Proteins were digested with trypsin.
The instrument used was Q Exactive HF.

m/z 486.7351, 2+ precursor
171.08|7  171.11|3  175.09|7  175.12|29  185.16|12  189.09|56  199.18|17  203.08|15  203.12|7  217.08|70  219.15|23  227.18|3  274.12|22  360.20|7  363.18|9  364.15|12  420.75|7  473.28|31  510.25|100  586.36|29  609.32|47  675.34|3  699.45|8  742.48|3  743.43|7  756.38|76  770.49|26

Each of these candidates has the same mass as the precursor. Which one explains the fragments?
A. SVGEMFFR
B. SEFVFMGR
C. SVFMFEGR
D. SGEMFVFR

The answer is B. Matched b and y ions by option: 1 for A, 7 for B, 1 for C and 1 for D.

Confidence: 0.99
Annotation: 510.25 = y4, 756.38 = y6, 217.08 = b2, 189.09 = a2, 609.32 = y5, 175.12 = y1, 364.15 = b3, 363.18 = y3